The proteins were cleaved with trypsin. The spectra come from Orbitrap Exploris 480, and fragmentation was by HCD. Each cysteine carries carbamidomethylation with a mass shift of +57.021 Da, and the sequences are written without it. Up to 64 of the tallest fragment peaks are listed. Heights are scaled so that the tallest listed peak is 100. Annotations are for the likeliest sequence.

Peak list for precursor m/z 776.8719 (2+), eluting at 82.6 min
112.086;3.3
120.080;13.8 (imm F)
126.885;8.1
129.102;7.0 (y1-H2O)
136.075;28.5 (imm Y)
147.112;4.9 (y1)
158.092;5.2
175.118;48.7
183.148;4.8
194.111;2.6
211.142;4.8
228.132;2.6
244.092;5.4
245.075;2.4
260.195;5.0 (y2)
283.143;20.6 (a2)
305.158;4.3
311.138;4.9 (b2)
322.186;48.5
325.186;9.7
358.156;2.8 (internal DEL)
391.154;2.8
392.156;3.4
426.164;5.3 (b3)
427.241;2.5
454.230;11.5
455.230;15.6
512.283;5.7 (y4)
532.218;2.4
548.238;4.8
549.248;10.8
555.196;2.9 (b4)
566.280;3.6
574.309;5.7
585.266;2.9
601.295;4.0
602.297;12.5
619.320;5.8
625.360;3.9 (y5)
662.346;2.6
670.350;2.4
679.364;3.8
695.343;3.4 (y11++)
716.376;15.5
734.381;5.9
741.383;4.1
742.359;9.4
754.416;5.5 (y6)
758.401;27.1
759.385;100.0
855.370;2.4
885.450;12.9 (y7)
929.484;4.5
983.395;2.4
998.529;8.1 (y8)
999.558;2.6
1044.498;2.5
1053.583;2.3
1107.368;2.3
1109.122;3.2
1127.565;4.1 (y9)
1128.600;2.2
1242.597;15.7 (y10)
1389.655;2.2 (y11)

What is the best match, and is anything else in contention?
* YFDELMELHDLK - very strong, 99%

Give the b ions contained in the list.
b2, b3 and b4.